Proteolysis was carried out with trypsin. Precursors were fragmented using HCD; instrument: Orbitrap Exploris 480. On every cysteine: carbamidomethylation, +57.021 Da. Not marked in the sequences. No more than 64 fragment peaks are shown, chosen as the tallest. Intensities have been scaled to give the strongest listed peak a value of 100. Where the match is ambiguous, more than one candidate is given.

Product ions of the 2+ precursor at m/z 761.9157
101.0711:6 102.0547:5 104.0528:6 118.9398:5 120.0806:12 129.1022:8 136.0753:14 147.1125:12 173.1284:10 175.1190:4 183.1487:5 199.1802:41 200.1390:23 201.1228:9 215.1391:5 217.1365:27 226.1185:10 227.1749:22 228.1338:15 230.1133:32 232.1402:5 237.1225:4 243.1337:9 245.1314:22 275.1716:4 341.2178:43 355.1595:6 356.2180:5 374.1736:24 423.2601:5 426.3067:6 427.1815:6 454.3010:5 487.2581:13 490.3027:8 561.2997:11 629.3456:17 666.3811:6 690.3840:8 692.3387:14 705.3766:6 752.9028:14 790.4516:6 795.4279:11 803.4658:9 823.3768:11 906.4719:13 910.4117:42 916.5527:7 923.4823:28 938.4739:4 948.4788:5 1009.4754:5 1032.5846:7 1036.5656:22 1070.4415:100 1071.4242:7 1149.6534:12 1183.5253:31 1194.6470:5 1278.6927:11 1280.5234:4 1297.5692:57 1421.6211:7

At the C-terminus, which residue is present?
Residue: lysine (K).

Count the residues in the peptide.
The peptide has 13 residues.

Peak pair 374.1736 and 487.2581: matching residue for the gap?
Taking the difference yields 113.0845, in agreement with leucine or isoleucine (L/I), residue mass 113.0841.

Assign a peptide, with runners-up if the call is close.
MLELIQETAAYLK
Chance of being right: 0.99

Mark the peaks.
* 923.4823 = y8
* 217.1365 = a2
* 374.1736 = b3
* 245.1314 = b2
* 1036.5656 = y9
* 752.9028 = precursor-H2O++
* 136.0753 = imm. Y
* 487.2581 = b4
* 147.1125 = y1
* 1149.6534 = y10
* 1278.6927 = y11
* 795.4279 = y7
* 129.1022 = y1-H2O
* 104.0528 = imm. M
* 666.3811 = y6
* 101.0711 = imm. Q
* 102.0547 = imm. E
* 356.2180 = internal LEL
* 423.2601 = y3
Probable co-eluting peptide: IINICSMMSELGR [z=2] - y1 175.1190, b2 227.1749, y2 232.1402, b3 341.2178, b4 454.3010, y5 561.2997, y6 692.3387, y7 823.3768, y8 910.4117, y9 1070.4415, y10 1183.5253, y11 1297.5692